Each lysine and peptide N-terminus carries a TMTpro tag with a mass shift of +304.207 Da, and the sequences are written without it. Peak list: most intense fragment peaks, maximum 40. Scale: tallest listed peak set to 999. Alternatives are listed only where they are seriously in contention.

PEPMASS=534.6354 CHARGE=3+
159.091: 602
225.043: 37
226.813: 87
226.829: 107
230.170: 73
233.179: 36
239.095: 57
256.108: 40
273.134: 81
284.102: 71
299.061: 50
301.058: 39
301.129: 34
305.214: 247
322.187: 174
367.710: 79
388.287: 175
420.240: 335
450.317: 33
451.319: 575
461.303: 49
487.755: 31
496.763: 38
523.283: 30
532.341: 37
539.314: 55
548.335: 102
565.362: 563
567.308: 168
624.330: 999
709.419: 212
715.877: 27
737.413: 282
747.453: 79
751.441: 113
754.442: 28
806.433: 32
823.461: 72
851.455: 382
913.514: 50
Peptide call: DFGLNWNK
Match probability: 99%
Monoisotopic mass: 1600.8859 Da; Error: -0.9 ppm; Explained intensity: 78%; Backbone bonds with an ion: 7 of 7; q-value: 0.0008; Taxon: Bdellovibrio bacteriovorus; Observed mass: 1600.884 Da; Order not shown by the fragments: none
Peak labels:
451.319,y1
565.362,y2
751.441,y3
420.240,b1
567.308,b2
624.330,b3
737.413,b4
851.455,b5
548.335,y2-NH3
367.710,y3-NH3^2+
539.314,a2
709.419,a4
823.461,a5
273.134,internal NW-CO
301.129,internal NW
159.091,W immonium
305.214,cleaved tag

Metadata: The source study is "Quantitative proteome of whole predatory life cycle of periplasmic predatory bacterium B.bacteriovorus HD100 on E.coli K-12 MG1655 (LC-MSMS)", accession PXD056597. Sampled organism(s): Bdellovibrio bacteriovorus HD100. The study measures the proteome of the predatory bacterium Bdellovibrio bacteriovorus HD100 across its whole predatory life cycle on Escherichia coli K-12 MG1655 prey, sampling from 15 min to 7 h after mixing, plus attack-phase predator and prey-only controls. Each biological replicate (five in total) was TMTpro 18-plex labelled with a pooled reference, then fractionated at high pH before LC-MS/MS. Conditions of this sample: strain: HD100 and K-12 MG1655; material: cell pellet; genotype: wild type; medium: Ca/HEPES buffer. The peptides result from digestion with trypsin. The mass spectrometer used for acquisition was Orbitrap Fusion Lumos.